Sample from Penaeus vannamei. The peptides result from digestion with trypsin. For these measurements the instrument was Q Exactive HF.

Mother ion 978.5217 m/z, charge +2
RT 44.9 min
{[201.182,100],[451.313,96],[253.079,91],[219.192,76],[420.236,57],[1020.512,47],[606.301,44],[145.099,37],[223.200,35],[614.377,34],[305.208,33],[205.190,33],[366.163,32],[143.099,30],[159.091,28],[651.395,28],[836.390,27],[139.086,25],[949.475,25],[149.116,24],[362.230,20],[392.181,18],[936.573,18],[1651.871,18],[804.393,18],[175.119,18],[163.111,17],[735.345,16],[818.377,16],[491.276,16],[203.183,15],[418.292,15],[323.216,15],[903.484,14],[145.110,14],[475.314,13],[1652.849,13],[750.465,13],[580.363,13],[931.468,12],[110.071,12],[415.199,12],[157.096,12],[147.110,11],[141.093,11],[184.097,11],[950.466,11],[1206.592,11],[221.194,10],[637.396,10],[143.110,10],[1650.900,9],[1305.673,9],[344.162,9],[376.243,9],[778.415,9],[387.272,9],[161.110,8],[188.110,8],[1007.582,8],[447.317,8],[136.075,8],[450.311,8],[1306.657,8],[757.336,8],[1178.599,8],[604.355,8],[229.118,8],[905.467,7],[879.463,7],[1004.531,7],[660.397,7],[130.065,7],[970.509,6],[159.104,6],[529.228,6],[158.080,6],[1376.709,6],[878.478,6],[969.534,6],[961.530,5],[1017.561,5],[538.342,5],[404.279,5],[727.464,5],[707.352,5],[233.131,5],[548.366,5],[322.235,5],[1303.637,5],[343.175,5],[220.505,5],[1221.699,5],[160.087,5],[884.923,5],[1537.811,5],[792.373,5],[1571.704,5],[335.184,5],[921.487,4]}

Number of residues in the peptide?
Length: 12 residues.

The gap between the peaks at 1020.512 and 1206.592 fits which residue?
The interval measures 186.080 and matches tryptophan (W), residue mass 186.079.

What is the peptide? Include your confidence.
- [iTRAQ8plex]-DADETIAWVAEK[iTRAQ8plex]	fairly high, 90%

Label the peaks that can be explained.
imm W at 159.09; b1 at 420.24; y1 at 451.31; b2 at 491.28; y2 at 580.36; b3 at 606.30; y3 at 651.40; a4 at 707.35; b4 at 735.35; y4 at 750.47; b5-H2O at 818.38; b5 at 836.39; a6 at 921.49; b6-H2O at 931.47; b6 at 949.48; y6 at 1007.58; b7 at 1020.51; a8 at 1178.60; b8 at 1206.59; y8 at 1221.70; b9 at 1305.67; b10 at 1376.71

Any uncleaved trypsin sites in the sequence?
No missed sites.